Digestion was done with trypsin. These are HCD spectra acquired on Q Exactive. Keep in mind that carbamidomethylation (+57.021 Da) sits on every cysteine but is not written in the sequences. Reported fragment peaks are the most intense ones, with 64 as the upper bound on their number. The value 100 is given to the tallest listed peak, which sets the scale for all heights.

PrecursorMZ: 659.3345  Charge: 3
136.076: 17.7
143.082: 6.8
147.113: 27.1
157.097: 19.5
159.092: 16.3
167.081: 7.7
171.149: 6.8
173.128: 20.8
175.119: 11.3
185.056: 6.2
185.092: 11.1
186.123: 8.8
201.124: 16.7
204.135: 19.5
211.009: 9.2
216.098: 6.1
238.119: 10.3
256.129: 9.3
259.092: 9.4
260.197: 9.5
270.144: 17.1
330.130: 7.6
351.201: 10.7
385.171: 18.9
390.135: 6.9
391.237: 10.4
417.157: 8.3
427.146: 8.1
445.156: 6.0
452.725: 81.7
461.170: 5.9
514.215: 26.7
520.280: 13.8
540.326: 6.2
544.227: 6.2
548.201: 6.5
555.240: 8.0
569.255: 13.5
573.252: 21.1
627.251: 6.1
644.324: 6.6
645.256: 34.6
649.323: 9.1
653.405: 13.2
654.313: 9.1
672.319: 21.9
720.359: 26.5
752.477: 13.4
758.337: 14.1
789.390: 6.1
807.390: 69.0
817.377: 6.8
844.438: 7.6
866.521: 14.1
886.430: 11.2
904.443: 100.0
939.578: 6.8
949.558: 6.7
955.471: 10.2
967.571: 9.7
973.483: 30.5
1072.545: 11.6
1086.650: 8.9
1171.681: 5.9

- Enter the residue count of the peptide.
  It contains 18 residues.

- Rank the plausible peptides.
  - LSSIKEEEGVPSAEEMIK: near certain

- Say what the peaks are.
  904.44 y8 | 452.73 y8++ | 807.39 y7 | 645.26 int(PSAEEM) | 973.48 b9 | 147.11 y1 | 514.22 int(PSAEE) | 720.36 y6 | 173.13 a2 | 157.10 int(GV) | 385.17 int(PSAE) | 270.14 b3-H2O | 201.12 b2 | 520.28 y4 | 1072.55 b10 | 886.43 y8-H2O | 185.09 int(PS) | 391.24 y3 | 238.12 int(PSA-H2O) | 955.47 b9-H2O | 260.20 y2 | 259.09 int(EE) | 256.13 int(PSA) | 649.32 y5 | 167.08 int(PS-H2O) | 330.13 int(AEE) | 390.14 int(EEM) | 445.16 int(EEEG) | 461.17 int(AEEM)

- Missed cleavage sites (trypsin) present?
  1 missed: after K5.

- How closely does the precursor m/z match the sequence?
  Referenced to the computed m/z of 659.3346, the error is -0.2 ppm.

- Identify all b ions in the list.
  b2, b9 and b10.